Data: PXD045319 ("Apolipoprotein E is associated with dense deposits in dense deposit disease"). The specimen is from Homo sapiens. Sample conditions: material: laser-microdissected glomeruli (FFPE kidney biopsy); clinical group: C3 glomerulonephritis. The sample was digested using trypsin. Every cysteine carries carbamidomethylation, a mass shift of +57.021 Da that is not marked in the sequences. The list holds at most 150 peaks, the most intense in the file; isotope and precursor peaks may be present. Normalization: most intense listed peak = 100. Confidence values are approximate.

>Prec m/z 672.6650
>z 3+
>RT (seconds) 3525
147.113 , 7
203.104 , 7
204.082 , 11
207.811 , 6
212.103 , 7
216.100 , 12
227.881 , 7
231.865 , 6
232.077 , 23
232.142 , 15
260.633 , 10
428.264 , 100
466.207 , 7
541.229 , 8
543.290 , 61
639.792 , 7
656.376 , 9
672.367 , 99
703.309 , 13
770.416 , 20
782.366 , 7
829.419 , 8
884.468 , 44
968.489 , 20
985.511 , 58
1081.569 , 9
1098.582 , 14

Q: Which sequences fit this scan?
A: ACADATLSQITNNIDPVGR, 0.99

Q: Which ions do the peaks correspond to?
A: a2 (204.082), internal-SQ (216.100), b2 (232.077), y2 (232.142), y4 (428.264), y5 (543.290), y6 (656.376), b7 (703.309), y7 (770.416), y8 (884.468), y9-NH3 (968.489), y9 (985.511), y10-NH3 (1081.569), y10 (1098.582)

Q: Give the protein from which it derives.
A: Guanine nucleotide-binding protein G(I)/G(S)/G(T) subunit beta-1 (GNB1, P62873), residues 24 to 42.

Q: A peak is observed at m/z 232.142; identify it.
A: At m/z 232.142 the ion is y2, which denotes the last 2 residues (GR), charge 1+.

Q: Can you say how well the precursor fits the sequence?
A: The calculated m/z is 672.6653, so the error is -0.5 ppm.